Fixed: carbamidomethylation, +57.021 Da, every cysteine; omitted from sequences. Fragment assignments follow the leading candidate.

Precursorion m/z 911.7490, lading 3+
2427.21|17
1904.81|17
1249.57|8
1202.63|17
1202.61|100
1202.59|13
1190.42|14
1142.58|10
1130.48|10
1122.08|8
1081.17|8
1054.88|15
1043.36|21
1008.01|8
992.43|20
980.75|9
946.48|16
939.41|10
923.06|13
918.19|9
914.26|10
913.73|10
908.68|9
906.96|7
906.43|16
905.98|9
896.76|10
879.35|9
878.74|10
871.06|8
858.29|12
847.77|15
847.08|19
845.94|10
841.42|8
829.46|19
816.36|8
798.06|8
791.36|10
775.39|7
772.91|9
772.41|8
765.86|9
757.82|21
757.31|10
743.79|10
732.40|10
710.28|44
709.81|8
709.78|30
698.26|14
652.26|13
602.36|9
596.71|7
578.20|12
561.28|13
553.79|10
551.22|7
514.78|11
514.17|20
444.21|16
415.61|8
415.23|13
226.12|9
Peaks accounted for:
732.40	y6
829.46	y7 +P
415.23	y7++
1202.63	y10 +PEF
772.41	y13++ +IDL
845.94	y14++ +F
698.26	b6
858.29	b7 +C
1043.36	b9 +QG
1190.42	b10 +F
652.26	b11++ +I
709.78	b12++ +D
879.35	b15++ +LPE
1904.81	b16 +F
757.31	b13-H2O++
757.82	b13-NH3++
992.43	b17-H2O++
710.28	b12++ isotope
Putative IDs:
1) HTPDCSCQGFIDLPEFPFALEPR (90%)
Formula: C122H177N31O37S2
Precursor mass error: -4.1 ppm
Bonds covered: 10 of 22
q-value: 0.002
Termini: one end was not made by the enzyme

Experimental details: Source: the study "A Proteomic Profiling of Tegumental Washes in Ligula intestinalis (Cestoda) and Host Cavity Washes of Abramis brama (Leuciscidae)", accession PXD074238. Sample conditions: extract: PBS wash with protease inhibitors. Peptides were produced with trypsin as the protease. Acquisition was done on timsTOF Pro.